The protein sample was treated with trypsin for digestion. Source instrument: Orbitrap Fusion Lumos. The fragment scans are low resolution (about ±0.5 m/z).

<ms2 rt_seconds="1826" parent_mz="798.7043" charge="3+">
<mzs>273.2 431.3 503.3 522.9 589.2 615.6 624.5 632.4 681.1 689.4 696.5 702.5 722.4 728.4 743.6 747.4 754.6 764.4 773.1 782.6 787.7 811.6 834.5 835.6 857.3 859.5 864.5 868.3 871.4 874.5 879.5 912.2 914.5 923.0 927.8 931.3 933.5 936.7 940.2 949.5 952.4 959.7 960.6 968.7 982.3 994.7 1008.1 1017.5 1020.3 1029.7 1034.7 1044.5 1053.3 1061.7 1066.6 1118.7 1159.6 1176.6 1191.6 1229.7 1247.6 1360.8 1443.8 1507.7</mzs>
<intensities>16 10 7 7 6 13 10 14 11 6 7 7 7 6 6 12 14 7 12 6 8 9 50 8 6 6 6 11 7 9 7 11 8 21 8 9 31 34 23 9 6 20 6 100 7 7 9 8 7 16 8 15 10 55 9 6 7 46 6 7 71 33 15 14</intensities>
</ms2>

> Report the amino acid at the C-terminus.
Arginine (R)

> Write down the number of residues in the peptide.
22 amino acid residues.

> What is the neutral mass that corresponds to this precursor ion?
2393.091 Da = 3 × (m/z − 1.00728).

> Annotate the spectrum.
  503.3 y4
  632.4 y5
  747.4 y6
  834.5 y7
  933.5 y8
  1176.6 y10
  1247.6 y11
  624.5 y11(2+)
  1360.8 y12
  681.1 y12(2+)
  1507.7 y13
  754.6 y13(2+)
  868.3 y15(2+)
  940.2 y17(2+)
  968.7 y18(2+)
  1118.7 y20(2+)
  273.2 b3
  1034.7 b10
  1044.5 y9-NH3
  1159.6 y10-NH3
  1229.7 y11-H2O
  959.7 y18-H2O(2+)
  1017.5 b10-NH3
  1443.8 b14-H2O
  722.4 b14-H2O(2+)
  431.3 a4
  1061.7 y19(2+) or y9
  835.6 y7 iso1

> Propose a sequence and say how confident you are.
ASNWGGSNLM(+15.99)IADQVSDEEKAR
Confidence in the match: firm, 99%

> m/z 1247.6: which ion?
m/z 1247.6 is labelled y11, which refers to the last 11 residues (ADQVSDEEKAR), charge 1+.

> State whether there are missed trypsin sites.
1 in total, after K20.